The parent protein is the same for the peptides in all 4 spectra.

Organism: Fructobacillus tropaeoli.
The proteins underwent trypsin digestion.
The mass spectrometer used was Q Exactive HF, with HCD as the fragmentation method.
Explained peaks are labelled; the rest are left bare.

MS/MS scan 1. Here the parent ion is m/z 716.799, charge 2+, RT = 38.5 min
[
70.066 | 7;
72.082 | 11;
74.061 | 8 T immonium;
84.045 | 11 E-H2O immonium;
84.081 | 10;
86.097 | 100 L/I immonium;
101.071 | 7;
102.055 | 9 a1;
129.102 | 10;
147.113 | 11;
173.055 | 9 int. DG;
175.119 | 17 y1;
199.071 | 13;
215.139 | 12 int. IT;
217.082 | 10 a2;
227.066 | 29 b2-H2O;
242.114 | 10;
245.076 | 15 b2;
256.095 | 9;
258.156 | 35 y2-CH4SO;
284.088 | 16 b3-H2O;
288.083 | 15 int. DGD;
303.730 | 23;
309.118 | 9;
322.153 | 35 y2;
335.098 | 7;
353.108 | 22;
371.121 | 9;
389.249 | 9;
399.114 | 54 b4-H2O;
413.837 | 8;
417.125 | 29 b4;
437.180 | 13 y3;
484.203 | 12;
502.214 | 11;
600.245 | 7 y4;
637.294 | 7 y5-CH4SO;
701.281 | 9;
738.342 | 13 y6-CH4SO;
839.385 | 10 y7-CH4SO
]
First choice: EDGDITTTYDM[+15.9949]R
Est. probability: 99%

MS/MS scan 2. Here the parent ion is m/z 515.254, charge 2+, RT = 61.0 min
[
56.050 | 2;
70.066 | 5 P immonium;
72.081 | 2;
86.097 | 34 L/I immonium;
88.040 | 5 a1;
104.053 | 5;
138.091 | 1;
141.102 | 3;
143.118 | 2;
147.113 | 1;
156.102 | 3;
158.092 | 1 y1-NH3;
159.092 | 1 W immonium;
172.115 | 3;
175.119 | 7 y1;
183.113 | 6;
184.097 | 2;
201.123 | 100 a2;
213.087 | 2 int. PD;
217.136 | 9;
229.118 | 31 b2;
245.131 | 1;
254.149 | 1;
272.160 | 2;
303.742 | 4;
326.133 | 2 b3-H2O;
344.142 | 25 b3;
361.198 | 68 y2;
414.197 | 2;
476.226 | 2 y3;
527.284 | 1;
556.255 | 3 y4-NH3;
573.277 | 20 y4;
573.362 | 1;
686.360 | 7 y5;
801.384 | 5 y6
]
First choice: DLDLPDWR
Est. probability: 99%

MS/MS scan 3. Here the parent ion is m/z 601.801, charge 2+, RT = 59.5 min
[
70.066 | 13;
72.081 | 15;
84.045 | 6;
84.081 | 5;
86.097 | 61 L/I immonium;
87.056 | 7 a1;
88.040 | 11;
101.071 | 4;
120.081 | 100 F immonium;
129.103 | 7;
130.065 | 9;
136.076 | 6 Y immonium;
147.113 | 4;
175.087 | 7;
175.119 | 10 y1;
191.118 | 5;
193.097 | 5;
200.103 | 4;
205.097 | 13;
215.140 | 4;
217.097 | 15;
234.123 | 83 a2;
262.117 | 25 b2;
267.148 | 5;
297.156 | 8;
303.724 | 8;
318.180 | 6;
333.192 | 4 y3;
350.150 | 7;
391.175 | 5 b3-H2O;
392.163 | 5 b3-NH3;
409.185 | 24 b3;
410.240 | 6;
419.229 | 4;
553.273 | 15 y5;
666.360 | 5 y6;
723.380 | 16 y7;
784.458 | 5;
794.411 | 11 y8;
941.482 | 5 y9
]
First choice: NFFAGLGYSAR
Est. probability: 99%

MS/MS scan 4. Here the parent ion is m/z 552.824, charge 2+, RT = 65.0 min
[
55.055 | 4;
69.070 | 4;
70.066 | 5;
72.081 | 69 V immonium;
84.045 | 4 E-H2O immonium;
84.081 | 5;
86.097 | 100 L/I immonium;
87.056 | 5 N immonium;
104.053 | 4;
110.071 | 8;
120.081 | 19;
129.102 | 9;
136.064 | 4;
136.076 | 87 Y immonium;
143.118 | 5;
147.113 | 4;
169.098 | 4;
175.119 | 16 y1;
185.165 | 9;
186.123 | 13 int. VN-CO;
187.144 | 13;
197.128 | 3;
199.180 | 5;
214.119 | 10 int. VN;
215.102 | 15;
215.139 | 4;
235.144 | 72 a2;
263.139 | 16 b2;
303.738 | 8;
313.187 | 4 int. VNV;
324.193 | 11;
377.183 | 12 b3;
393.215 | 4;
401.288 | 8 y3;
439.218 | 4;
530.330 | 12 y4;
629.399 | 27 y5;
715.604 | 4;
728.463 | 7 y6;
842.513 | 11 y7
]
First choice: YVNVVELLR
Est. probability: 99%

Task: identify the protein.
Phosphoketolase (FTRO_0080320, A0A3F3H105).

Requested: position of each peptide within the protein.
NFFAGLGYSAR (226-236), DLDLPDWR (384-391), YVNVVELLR (671-679), EDGDITTTYDMR (740-751).

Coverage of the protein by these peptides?
5% coverage, from 40 of 817 residues.